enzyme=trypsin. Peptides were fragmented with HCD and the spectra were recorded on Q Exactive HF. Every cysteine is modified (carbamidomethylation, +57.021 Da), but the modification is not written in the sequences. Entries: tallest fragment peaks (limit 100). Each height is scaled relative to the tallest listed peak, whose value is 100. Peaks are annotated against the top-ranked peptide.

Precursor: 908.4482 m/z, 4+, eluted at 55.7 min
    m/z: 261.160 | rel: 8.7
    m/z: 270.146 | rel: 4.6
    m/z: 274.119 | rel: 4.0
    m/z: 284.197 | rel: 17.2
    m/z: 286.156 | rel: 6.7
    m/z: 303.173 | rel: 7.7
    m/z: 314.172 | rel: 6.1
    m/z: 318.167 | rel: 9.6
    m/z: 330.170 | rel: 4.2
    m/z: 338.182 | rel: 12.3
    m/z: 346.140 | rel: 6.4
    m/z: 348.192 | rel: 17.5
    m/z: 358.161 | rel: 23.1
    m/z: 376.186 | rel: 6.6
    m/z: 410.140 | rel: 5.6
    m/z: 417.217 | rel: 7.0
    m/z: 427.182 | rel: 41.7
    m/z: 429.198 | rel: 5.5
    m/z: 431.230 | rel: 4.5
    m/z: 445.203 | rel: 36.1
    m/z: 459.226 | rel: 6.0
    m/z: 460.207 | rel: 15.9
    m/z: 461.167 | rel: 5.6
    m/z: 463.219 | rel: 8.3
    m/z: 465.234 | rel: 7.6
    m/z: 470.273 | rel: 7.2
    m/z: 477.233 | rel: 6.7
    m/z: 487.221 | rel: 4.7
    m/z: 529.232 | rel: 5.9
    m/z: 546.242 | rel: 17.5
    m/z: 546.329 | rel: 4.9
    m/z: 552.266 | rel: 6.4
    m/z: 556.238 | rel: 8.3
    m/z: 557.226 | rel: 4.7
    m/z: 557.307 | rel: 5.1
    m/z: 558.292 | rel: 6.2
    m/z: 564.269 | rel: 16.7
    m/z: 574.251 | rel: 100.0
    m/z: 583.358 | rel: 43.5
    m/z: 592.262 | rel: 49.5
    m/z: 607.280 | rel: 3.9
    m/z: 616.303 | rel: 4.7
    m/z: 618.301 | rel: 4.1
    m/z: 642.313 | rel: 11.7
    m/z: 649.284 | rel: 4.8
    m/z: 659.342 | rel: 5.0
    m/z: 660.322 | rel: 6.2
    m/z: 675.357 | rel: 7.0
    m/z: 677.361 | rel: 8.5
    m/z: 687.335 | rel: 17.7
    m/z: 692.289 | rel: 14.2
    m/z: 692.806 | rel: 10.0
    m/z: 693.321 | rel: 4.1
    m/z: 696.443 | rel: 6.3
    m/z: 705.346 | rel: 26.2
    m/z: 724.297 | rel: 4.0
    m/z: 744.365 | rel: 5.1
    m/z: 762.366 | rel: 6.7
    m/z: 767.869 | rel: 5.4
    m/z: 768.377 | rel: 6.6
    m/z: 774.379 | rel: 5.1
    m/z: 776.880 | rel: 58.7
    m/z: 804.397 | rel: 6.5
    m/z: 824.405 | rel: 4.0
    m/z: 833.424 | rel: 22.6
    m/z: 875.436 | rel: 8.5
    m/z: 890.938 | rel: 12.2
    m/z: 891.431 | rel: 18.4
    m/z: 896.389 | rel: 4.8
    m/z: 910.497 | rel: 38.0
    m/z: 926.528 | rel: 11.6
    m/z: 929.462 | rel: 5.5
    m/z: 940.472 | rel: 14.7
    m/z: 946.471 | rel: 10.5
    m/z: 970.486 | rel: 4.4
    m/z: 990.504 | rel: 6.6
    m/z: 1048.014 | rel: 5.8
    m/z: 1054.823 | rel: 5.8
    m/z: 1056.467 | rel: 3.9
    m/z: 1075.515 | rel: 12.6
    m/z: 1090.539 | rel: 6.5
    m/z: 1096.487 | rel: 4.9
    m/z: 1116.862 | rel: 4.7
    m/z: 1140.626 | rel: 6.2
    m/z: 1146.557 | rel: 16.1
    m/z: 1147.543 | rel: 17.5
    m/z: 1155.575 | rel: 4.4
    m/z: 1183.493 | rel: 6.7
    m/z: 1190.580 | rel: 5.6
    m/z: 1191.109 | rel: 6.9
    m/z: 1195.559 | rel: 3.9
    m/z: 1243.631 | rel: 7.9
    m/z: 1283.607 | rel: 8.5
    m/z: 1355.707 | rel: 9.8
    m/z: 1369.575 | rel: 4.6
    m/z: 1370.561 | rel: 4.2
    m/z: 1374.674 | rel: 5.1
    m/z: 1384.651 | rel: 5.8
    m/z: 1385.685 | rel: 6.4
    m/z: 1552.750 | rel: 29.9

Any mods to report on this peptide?
No, there is none to report.

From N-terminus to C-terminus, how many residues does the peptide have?
Residues: 33.

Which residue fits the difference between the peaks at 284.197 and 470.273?
The match is tryptophan (W): gap 186.076, residue mass 186.079.

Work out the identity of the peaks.
internal-PAT 270.15 | b3 284.20 | internal-DVV 314.17 | y5^2+ 338.18 | internal-MYD 410.14 | internal-DVVD 429.20 | y8-NH3^2+ 465.23 | b4 470.27 | internal-YDVV 477.23 | b5 557.31 | internal-PATHAE 607.28 | y11^2+ 642.31 | y5 675.36 | y14-H2O^2+ 767.87 | y14-NH3^2+ 768.38 | y14^2+ 776.88 | y6 804.40 | y15-H2O^2+ 824.41 | y15^2+ 833.42 | y7 875.44 | y16^2+ 890.94 | b9 929.46 | y17^2+ 940.47 | y8 946.47 | y9 1075.52 | y10 1146.56 | b12 1243.63 | y11 1283.61 | b13 1374.67 | y12 1384.65 | y14 1552.75

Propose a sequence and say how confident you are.
ALVWSAEATKGEMYDVVDIPATHAEAAEEWRGK
Certainty: 99%
Other contenders: none in contention